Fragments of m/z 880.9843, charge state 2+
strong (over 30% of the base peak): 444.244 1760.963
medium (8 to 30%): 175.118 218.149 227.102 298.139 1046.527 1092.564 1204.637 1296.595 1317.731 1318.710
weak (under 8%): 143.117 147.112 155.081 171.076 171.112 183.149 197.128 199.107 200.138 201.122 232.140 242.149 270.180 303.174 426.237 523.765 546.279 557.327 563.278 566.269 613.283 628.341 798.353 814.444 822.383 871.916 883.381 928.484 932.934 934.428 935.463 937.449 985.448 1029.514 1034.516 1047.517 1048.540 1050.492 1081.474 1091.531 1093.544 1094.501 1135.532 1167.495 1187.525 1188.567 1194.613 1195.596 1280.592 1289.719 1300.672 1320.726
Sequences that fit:
#1 VAVLC(pam)KENYLLPEAK, probability 0.70
Measured neutral mass: 1759.954 Da
Peak labels:
- 147.112: y1
- 218.149: y2
- 444.244: y4
- 557.327: y5
- 171.112: b2
- 270.180: b3
- 814.444: b7
- 928.484: b8
- 546.279: b9 2+
- 1204.637: b10
- 200.138: y2-H2O
- 201.122: y2-NH3
- 426.237: y4-H2O
- 143.117: a2
- 1760.963: precursor
- 298.139: internal-PEA

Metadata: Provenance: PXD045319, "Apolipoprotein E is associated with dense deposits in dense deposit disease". Organism: Homo sapiens. The study compares the glomerular proteome of two forms of C3 glomerulopathy, dense deposit disease and C3 glomerulonephritis, to explain why deposits appear dense only in dense deposit disease. Glomeruli were laser-microdissected from kidney biopsies of patient cases and controls and analysed by label-free LC-MS/MS. Sample details: material: laser-microdissected glomeruli (FFPE kidney biopsy); clinical group: dense deposit disease. Digestion: trypsin.